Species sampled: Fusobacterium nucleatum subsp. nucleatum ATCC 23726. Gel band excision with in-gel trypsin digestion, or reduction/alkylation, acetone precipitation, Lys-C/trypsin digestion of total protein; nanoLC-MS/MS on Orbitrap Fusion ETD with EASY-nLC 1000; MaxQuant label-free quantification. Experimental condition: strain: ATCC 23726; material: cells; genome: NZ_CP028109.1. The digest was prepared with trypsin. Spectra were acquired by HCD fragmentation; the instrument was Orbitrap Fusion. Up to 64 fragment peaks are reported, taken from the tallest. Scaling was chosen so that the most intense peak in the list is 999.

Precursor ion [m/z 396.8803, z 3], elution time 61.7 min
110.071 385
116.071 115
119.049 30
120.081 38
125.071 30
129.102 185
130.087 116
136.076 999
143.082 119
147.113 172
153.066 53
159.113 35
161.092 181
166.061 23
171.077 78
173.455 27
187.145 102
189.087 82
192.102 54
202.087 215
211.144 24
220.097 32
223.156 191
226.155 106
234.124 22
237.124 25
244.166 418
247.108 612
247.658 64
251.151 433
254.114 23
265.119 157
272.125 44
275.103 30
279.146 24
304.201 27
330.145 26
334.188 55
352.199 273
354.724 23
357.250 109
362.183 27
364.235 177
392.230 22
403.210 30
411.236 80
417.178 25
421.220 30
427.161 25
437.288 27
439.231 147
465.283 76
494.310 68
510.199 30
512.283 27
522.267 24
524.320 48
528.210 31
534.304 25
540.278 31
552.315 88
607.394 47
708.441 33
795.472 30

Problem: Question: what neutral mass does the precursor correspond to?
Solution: 1187.619 Da, the result of (m/z minus 1.00728) times 3.

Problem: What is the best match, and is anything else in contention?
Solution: EYTSTLHLPK 99%

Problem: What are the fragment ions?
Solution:
- immonium H, 110.071
- y1-H2O, 129.102
- y1-NH3, 130.087
- immonium Y, 136.076
- y1, 147.113
- y2-H2O, 226.155
- y2, 244.166
- y4^2+, 247.658
- a2, 265.119
- b2-H2O, 275.103
- y5^2+, 304.201
- int TLH-H2O, 334.188
- int TLH, 352.199
- y6^2+, 354.724
- y3, 357.250
- int LHL, 364.235
- int STLH, 439.231
- int TLHL, 465.283
- y4, 494.310
- y5, 607.394
- y6, 708.441
- y7, 795.472

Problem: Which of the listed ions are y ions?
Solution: y1, y2, y3, y4, y5, y6 and y7.

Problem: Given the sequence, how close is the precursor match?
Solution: The m/z should be 396.8802 in theory, so the error is +0.4 ppm.